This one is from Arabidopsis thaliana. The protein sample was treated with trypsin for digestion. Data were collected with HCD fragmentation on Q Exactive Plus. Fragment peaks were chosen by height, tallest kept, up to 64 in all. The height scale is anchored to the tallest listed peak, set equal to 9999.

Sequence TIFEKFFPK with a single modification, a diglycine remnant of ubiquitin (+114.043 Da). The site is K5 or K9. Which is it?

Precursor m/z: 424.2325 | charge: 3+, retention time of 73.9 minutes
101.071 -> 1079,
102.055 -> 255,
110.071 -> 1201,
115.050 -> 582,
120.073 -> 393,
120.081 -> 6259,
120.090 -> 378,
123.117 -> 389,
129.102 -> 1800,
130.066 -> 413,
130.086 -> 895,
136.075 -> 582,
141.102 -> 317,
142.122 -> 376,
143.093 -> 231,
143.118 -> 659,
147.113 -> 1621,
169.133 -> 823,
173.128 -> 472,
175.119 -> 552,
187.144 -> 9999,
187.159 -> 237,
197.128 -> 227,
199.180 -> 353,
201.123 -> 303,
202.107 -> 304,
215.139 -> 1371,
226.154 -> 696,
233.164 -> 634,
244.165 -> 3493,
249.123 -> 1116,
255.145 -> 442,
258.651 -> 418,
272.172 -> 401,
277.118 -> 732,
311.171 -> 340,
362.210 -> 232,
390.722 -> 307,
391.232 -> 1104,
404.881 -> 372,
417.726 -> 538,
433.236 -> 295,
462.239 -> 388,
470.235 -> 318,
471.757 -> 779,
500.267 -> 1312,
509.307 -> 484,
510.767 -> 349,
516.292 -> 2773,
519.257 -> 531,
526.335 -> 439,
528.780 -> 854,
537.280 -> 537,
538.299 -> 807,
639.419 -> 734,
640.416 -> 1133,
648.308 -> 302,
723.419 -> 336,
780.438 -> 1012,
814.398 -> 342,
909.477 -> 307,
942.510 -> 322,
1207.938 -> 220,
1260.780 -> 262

The evidence from y1 at 147.113, y2 at 244.165 and y3 at 391.232 fits K5 and not K9. TIFEK(+114.04)FFPK, modified at K5.

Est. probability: 0.99
Interpreted peaks:
147.113	y1
244.165	y2
391.232	y3
538.299	y4
780.438	y5
390.722	y5(2+)
909.477	y6
528.780	y7(2+)
215.139	b2
362.210	b3
129.102	y1-18
130.086	y1-17
226.154	y2-18
197.128	b2-18
187.144	a2
249.123	FE-28 internal
277.118	FE internal
519.257	FEK(+114.04) internal
537.280	K(+114.04)FF internal
102.055	immonium E
120.081	immonium F